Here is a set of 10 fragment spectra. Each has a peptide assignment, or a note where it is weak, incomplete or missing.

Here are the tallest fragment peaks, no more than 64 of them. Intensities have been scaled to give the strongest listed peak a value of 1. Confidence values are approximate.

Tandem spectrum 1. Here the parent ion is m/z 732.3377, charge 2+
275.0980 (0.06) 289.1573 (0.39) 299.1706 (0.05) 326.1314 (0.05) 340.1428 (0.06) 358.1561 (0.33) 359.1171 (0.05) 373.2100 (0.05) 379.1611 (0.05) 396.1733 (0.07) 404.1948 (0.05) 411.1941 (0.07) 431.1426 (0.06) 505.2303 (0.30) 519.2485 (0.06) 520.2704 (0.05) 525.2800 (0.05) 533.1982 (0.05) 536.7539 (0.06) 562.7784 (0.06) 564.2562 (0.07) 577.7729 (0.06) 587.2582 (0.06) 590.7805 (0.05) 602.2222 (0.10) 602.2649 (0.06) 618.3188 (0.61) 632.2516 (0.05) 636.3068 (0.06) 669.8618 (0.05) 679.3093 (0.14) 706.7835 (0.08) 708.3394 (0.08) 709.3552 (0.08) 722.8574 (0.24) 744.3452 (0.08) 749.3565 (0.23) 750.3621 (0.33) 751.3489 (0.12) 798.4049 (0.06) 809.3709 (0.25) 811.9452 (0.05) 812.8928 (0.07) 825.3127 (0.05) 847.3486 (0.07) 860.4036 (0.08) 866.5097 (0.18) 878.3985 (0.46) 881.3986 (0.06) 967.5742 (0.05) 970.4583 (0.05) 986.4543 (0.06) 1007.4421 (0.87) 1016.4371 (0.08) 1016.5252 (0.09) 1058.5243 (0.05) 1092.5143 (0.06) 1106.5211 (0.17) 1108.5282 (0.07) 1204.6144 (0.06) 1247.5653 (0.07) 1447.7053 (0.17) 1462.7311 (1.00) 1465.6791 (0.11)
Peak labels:
289.1573,y2
340.1428,b3-H2O
358.1561,b3
404.1948,y3
505.2303,y4
618.3188,y5
749.3565,y6
860.4036,y7-H2O
878.3985,y7
1007.4421,y8
1106.5211,y9
Top candidate: IDEVEEMLTN[Deamidated]NR [95%]

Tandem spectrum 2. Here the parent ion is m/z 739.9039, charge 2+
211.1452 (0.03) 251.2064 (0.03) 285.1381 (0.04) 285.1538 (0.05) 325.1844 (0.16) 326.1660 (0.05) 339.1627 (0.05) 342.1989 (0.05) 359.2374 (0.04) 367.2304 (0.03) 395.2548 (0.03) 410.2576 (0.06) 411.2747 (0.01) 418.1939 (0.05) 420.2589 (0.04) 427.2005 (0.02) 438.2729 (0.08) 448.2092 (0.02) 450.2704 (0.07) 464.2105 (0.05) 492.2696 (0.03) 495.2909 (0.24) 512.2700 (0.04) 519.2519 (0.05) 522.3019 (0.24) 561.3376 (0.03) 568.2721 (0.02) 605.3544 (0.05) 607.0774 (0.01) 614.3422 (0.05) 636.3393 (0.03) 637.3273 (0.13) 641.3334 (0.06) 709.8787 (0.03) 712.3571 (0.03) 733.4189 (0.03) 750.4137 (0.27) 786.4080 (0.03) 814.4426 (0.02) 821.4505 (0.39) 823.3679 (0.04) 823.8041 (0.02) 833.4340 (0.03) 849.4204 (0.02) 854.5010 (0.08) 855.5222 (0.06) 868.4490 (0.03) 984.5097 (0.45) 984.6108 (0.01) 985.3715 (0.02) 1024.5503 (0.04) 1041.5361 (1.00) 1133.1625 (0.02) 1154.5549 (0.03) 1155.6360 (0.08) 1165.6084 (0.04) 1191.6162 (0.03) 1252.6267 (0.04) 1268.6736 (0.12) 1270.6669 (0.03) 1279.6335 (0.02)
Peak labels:
211.1452,b2
285.1538,internal NLG
325.1844,b3
359.2374,y3
420.2589,b4-H2O
438.2729,b4
495.2909,b5
512.2700,y9-H2O^2
522.3019,y4
637.3273,y5
641.3334,b6-NH3
712.3571,b7-NH3
750.4137,y6
821.4505,y7
984.5097,y8
1041.5361,y9
1191.6162,b11
1268.6736,y11
Top candidate: [Delta:H(2)C(2)]-ALNLGYALDYALR [75%]

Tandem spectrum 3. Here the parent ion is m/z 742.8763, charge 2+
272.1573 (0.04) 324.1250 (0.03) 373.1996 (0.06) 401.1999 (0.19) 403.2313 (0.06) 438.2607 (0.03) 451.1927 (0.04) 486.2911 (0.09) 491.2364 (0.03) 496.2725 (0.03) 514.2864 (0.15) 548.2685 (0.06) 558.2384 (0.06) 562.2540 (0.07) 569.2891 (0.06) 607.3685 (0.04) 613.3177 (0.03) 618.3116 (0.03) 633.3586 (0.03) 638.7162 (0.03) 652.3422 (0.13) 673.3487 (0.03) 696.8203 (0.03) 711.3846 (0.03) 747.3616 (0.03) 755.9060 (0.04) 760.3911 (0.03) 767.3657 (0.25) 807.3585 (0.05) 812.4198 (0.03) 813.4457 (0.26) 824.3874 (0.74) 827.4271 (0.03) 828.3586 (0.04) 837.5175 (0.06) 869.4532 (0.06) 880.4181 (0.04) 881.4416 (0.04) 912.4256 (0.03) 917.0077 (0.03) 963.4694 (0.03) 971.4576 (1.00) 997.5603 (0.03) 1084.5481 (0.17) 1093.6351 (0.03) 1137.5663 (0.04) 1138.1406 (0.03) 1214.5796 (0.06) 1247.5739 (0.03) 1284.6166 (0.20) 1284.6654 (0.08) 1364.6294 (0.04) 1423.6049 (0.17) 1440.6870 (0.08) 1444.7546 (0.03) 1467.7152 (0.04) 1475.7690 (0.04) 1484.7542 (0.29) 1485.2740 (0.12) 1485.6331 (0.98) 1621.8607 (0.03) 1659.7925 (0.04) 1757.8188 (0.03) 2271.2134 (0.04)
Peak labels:
272.1573,b3
401.1999,b4
486.2911,a5
496.2725,b5-H2O
514.2864,b5
652.3422,y5
767.3657,y6
807.3585,y7-NH3
824.3874,y7
971.4576,y8
1084.5481,y9
1284.6166,y11
Top candidate: TVAEIFGN[Deamidated]SNYLR [98%]

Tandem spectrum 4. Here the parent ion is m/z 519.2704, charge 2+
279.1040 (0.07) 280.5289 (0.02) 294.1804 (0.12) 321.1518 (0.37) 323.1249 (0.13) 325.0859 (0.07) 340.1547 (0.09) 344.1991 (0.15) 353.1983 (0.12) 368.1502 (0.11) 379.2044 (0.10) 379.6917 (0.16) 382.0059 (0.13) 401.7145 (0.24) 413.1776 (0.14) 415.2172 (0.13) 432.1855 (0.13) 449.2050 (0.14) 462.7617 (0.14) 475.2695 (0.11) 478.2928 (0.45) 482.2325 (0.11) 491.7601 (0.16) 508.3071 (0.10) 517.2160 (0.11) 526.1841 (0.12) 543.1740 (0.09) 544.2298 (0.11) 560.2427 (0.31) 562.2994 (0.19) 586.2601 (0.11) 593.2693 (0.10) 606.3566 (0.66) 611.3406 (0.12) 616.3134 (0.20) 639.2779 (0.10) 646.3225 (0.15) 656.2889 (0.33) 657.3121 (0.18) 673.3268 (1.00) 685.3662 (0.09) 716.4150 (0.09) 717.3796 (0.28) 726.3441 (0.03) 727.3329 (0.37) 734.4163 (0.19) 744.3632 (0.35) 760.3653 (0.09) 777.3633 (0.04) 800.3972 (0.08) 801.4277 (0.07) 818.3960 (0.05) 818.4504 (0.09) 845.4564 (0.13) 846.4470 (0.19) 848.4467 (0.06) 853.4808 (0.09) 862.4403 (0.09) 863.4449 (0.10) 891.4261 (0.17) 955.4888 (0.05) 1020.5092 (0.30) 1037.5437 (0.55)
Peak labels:
294.1804,y2
432.1855,b4
560.2427,b5
606.3566,y5
673.3268,b6
727.3329,b7-NH3
734.4163,y6
744.3632,b7
891.4261,b8
Top candidate: GYT[Dehydrated]QQLAFK [85%]

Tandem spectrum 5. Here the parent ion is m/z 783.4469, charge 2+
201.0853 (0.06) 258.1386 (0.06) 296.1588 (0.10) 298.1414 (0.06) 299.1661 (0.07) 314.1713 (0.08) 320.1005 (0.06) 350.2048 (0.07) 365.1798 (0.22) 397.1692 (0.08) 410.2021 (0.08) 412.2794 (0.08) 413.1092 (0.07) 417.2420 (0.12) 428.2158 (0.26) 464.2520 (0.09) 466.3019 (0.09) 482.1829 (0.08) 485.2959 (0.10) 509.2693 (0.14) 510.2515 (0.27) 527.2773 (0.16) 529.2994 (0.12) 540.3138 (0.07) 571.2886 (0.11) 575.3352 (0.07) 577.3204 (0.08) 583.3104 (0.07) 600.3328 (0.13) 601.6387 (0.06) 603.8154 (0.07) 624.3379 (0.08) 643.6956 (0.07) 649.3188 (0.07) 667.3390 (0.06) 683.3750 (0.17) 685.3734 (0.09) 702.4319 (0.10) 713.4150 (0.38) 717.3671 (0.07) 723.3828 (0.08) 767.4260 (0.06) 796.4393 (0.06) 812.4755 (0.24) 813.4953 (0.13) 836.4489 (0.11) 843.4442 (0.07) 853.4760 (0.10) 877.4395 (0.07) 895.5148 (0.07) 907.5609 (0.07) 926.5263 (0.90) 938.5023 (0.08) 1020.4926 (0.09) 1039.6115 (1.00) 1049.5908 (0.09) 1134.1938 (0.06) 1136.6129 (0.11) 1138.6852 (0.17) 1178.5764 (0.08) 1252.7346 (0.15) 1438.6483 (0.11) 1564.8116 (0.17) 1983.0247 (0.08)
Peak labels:
201.0853,b2
296.1588,b3-H2O
314.1713,b3
410.2021,b4-H2O
428.2158,b4
509.2693,b5-H2O
510.2515,b5-NH3
527.2773,b5
583.3104,y5-NH3
600.3328,y5
713.4150,y6
812.4755,y7
836.4489,b8-NH3
853.4760,b8
926.5263,y8
1039.6115,y9
1138.6852,y10
1252.7346,y11
Top candidate: EALNVINVIDQLPK [99%]

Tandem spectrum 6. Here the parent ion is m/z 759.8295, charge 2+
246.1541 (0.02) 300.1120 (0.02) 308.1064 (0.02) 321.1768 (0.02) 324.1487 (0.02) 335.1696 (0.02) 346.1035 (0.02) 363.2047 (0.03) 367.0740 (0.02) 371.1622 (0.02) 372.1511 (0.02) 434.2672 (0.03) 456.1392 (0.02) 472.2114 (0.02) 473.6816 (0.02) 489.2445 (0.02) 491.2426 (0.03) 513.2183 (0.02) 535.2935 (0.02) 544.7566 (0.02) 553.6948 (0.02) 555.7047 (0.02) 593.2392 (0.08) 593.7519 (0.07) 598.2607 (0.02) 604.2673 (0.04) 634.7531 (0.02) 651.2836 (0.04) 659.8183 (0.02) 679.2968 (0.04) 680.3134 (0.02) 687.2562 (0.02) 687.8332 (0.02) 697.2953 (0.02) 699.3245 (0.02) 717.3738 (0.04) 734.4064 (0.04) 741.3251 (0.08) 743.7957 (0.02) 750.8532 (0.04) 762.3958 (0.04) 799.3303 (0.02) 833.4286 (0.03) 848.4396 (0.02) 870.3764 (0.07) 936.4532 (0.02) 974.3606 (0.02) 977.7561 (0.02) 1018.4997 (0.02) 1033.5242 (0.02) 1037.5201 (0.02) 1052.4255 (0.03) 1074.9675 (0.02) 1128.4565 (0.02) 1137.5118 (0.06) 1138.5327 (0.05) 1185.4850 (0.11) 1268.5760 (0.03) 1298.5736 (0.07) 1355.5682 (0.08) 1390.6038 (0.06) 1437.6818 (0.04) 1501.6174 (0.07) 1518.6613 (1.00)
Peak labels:
371.1622,y6^2
472.2114,y4-NH3
489.2445,y4
593.2392,y10^2
604.2673,y5
741.3251,y6
870.3764,y7
1128.4565,y9
1185.4850,y10
1298.5736,y11
1355.5682,y12
Top candidate: YGIGEEEHDQEGR [99%]

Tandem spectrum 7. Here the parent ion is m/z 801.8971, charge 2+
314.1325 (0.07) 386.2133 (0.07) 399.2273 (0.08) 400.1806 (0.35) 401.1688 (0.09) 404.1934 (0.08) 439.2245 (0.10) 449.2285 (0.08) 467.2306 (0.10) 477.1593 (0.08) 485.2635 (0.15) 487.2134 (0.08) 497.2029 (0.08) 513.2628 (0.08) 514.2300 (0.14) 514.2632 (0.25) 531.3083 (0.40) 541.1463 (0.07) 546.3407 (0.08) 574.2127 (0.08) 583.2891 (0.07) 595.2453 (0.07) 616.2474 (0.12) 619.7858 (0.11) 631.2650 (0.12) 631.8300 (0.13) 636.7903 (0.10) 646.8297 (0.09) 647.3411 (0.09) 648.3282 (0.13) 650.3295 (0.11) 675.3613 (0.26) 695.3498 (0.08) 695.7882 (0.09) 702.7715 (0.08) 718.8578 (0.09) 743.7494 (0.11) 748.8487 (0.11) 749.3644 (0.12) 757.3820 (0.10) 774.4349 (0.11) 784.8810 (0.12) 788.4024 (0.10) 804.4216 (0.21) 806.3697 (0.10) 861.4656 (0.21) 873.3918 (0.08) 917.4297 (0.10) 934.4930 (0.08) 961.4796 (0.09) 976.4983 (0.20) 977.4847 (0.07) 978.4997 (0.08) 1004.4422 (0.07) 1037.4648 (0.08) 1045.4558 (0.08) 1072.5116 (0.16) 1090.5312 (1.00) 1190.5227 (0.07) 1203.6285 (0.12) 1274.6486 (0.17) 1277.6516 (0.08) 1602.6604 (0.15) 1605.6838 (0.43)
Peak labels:
400.1806,b4
513.2628,b5
531.3083,y5
675.3613,y7
757.3820,y15-H2O^2
774.4349,y8
861.4656,y9
976.4983,y10
1072.5116,y11-H2O
1090.5312,y11
1203.6285,y12
1274.6486,y13
Top candidate: AQEAINN[Deamidated]SVGSPSSIK [95%]

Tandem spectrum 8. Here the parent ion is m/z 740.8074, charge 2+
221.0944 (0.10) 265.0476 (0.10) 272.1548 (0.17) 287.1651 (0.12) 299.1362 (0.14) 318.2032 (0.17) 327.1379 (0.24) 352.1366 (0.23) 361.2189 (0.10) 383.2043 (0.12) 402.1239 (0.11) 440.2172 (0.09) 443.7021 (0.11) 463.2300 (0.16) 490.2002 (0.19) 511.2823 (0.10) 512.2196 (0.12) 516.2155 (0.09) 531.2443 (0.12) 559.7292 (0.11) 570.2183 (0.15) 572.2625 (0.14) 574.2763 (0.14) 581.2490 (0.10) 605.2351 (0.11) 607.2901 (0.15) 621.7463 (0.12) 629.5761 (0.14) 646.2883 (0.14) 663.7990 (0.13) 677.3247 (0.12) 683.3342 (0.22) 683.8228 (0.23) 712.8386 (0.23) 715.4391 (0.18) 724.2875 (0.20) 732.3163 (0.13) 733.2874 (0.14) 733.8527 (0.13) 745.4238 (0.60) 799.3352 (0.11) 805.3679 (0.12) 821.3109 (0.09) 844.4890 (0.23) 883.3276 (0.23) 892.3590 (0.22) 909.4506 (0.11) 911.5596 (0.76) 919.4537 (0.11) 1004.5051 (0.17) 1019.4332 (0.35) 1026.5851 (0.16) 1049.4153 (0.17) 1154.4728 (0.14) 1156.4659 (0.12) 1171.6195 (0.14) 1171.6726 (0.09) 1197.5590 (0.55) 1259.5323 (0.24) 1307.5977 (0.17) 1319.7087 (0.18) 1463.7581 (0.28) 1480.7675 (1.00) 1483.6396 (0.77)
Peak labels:
299.1362,a2
327.1379,b2
490.2002,b3
516.2155,b7-H2O^2
605.2351,b8^2
732.3163,y6
892.3590,y7
1049.4153,b7
1154.4728,y9
Top candidate: YYYVC[Carbamidomethyl]HYC[Carbamidomethyl]PVG [85%]

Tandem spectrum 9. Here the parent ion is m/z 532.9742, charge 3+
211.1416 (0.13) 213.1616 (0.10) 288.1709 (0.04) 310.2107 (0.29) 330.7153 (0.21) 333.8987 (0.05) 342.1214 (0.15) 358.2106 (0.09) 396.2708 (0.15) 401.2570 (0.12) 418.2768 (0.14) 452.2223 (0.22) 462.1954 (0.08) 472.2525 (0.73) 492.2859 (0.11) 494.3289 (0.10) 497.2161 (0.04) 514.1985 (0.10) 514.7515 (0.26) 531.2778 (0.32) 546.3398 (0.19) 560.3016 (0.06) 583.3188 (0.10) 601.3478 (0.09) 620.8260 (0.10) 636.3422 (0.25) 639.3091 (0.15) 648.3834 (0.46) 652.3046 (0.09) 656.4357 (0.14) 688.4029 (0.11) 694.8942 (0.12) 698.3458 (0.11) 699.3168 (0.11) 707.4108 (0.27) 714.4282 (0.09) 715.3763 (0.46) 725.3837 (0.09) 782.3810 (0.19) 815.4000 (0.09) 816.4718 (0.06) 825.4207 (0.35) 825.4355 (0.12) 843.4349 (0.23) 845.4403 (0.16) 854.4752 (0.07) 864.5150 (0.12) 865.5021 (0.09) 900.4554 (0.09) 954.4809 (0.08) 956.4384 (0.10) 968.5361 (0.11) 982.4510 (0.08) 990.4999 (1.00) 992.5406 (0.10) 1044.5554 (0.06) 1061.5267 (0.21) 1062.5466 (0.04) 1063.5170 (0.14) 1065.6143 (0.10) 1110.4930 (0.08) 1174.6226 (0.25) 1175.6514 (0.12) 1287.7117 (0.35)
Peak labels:
211.1416,b2
213.1616,internal LV
310.2107,b3
462.1954,internal AFQD
472.2525,y4
531.2778,y9^2
583.3188,y5-NH3
698.3458,y6-NH3
715.3763,y6
825.4207,y7-H2O
843.4349,y7
990.4999,y8
1061.5267,y9
1174.6226,y10
1287.7117,y11
Top candidate: PLVLLAFQDKPEAR [99%]

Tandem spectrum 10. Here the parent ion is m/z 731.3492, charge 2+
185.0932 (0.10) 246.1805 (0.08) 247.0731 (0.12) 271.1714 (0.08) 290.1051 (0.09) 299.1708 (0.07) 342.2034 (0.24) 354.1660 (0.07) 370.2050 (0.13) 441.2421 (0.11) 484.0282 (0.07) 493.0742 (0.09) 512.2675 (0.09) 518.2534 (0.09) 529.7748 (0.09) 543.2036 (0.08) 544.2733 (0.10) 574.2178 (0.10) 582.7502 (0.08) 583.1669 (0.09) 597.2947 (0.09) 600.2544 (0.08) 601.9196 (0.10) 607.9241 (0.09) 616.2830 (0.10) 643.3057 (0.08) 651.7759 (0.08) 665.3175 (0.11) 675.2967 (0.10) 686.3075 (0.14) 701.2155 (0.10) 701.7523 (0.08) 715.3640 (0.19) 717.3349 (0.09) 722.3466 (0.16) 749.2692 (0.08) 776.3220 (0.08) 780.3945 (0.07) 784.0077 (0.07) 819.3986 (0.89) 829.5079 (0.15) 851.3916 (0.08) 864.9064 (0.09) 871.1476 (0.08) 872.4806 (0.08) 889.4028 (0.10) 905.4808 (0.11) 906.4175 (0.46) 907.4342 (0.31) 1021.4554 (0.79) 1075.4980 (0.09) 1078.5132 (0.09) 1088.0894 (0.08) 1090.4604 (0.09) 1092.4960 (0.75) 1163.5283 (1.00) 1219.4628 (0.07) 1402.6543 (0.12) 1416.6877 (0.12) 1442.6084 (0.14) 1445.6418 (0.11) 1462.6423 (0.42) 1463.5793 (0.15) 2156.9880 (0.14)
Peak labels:
185.0932,internal SP
299.1708,b4
370.2050,b5
441.2421,b6
518.2534,y4
643.3057,b8
665.3175,y5
722.3466,y6
819.3986,y7
889.4028,y8-NH3
906.4175,y8
1021.4554,y9
1092.4960,y10
1163.5283,y11
Top candidate: AGAVAADSPGFVEDR [99%]

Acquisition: The sample analysed here came from Mus musculus. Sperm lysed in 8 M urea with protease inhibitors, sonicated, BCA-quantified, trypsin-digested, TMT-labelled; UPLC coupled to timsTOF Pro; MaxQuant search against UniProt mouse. Enzyme used for proteolysis: trypsin. Spectrometer: timsTOF Pro. The peak lists were processed by MaxQuant, which moves fragments of known charge to their 1+ m/z.